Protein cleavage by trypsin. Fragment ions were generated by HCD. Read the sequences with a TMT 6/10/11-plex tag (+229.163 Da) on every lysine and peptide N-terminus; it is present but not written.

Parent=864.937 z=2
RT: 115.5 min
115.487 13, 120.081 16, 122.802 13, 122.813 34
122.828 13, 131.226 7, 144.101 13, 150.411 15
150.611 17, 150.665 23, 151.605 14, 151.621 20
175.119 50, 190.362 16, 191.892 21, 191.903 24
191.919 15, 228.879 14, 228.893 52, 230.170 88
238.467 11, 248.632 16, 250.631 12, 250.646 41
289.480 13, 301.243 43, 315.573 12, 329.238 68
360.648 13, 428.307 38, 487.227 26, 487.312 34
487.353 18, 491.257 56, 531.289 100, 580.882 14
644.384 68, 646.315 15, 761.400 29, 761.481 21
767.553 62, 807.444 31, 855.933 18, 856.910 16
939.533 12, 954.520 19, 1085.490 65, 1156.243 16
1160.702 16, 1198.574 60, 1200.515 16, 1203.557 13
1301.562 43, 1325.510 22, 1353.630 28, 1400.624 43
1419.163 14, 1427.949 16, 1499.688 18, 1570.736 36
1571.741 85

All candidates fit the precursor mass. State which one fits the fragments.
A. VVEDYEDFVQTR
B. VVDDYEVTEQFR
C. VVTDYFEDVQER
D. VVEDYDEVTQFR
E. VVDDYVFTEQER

Option C, VVTDYFEDVQER. Per candidate, the matched b and y ions number 5 for A, 5 for B, 13 for C, 5 for D and 5 for E.

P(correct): 99%
Peaks accounted for: immonium F at 120.081 | y1 at 175.119 | whole tag at 230.170 | a1 at 301.243 | b1 at 329.238 | b2 at 428.307 | y4 at 531.289 | b4 at 644.384 | y5 at 646.315 | b5 at 807.444 | precursor-H2O^2 at 855.933 | b6 at 954.520 | y8 at 1085.490 | b8 at 1198.574 | y9 at 1200.515 | y10 at 1301.562 | y11 at 1400.624